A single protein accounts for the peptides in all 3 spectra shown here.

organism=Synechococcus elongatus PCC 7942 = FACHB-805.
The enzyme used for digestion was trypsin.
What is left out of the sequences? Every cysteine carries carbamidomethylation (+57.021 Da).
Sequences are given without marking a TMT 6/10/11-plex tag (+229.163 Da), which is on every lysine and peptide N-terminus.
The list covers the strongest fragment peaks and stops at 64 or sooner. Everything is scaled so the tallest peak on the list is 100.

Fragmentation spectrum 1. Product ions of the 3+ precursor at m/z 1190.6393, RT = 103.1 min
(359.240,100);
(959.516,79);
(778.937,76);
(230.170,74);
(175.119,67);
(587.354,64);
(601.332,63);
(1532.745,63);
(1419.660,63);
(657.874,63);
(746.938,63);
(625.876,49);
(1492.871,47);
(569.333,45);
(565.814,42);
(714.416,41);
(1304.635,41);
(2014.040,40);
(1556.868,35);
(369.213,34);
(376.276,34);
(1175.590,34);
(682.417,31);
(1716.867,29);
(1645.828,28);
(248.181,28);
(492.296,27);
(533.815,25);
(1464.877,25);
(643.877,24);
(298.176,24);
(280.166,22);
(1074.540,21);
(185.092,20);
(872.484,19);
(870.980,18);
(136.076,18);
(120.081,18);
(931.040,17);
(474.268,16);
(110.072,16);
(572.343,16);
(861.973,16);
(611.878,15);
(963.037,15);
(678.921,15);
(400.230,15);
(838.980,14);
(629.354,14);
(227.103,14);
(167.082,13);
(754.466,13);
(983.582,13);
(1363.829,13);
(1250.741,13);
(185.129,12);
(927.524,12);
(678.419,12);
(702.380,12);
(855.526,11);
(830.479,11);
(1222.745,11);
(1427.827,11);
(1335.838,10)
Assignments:
175.12  y1 +R
359.24  y3 +AL
474.27  y4 +D
587.35  y5 +I
702.38  y6 +D
872.48  y8 +GL
959.52  y9 +S
1074.54  y10 +D
1175.59  y11 +T
1304.64  y12 +E
1419.66  y13 +D
1532.75  y14 +L
1645.83  y15 +I
1716.87  y16 +A
2014.04  y19 +PSL
629.35  b3 +RNE
855.53  b5 +IL
983.58  b6 +Q
492.30  b6²⁺
565.81  b7²⁺ +M(ox)
601.33  b8²⁺ +A
657.87  b9²⁺ +L
1427.83  b10 +L
714.42  b10²⁺
1556.87  b11 +E
778.94  b11²⁺
870.98  b13²⁺ +PS
927.52  b14²⁺ +L
963.04  b15²⁺ +A
1250.74  b9-CH4SO
1363.83  b10-CH4SO
1492.87  b11-CH4SO
861.97  b13-H2O²⁺
167.08  int. PS-H2O
185.09  int. PS
185.13  int. AL
227.10  int. EP
280.17  int. PSL-H2O
298.18  int. PSL
369.21  int. PSLA
230.17  intact tag
Peptide: RNEILQM(ox)ALLEPSLAILDETDSGLDIDALR
How sure: 0.99

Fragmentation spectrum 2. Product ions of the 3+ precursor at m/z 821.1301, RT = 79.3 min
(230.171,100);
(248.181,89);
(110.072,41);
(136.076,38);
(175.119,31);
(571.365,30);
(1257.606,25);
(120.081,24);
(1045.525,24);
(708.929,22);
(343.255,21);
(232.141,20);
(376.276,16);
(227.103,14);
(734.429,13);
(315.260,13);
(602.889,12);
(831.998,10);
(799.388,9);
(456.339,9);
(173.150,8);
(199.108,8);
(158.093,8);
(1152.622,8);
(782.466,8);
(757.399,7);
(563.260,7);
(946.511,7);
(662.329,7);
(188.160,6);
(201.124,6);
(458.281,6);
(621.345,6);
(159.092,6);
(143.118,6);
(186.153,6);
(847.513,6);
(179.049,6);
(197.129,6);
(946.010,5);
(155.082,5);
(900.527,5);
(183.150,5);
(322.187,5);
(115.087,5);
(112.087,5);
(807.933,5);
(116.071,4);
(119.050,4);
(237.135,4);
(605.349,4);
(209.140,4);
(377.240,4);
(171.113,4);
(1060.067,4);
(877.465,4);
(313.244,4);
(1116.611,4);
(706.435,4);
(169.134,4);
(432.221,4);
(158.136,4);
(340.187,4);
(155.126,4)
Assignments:
175.12  y1 +R
232.14  y2 +G
432.22  y4 +AE
563.26  y5 +M
662.33  y6 +V
799.39  y7 +H
1045.53  y9 +FV
1257.61  y11 +PD
807.93  y12²⁺ +K
946.01  y14²⁺ +YI
1060.07  y16²⁺ +LD
343.26  b1 +L
456.34  b2 +L
571.37  b3 +D
734.43  b4 +Y
847.51  b5 +I
602.89  b6²⁺ +K
708.93  b8²⁺ +PD
782.47  b9²⁺ +F
832.00  b10²⁺ +V
900.53  b11²⁺ +H
158.09  y1-NH3
315.26  a1
706.44  a4
209.14  int. VH-CO
237.14  int. VH
110.07  Imm-H
112.09  Imm-R-NH3
120.08  Imm-F
136.08  Imm-Y
230.17  intact tag
946.51  y14²⁺ M+1
Peptide: LLDYIKPDFVHVMAEGR
How sure: 0.99

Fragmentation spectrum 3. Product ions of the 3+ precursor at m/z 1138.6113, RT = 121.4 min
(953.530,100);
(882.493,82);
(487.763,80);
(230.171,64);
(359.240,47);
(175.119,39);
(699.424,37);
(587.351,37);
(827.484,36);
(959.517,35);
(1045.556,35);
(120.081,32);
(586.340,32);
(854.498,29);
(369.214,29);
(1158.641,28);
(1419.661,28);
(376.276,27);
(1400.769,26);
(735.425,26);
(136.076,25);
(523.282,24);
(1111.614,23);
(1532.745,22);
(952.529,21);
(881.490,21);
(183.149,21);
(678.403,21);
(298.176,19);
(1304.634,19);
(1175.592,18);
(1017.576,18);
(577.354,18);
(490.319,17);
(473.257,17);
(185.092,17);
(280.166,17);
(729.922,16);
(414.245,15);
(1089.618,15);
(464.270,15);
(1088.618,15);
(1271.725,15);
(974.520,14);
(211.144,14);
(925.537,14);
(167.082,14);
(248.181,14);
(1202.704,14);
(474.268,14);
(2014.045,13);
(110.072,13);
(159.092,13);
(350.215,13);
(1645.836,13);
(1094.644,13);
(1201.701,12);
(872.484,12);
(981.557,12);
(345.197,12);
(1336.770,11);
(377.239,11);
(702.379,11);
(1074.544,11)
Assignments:
175.12  y1 +R
359.24  y3 +AL
474.27  y4 +D
587.35  y5 +I
702.38  y6 +D
872.48  y8 +GL
959.52  y9 +S
1074.54  y10 +D
1175.59  y11 +T
1304.63  y12 +E
1419.66  y13 +D
1532.75  y14 +L
1645.84  y15 +I
2014.05  y19
473.26  b2 +NE
586.34  b3 +I
699.42  b4 +L
827.48  b5 +Q
974.52  b6 +M(ox)
1045.56  b7 +A
1158.64  b8 +L
1271.73  b9 +L
1400.77  b10 +E
981.56  b7-CH4SO
1094.64  b8-CH4SO
1336.77  b10-CH4SO
280.17  int. PSL-H2O
298.18  int. PSL
369.21  int. PSLA
230.17  intact tag
Peptide: NEILQM(ox)ALLEPSLAILDETDSGLDIDALR
How sure: 0.99

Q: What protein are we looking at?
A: Iron-regulated ABC transporter ATPase subunit SufC (Synpcc7942_1736, Q31MF3).

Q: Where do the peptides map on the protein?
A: RNEILQMALLEPSLAILDETDSGLDIDALR (161-190), NEILQMALLEPSLAILDETDSGLDIDALR (162-190), LLDYIKPDFVHVMAEGR (215-231).

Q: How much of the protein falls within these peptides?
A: 47 of its 261 residues (18%).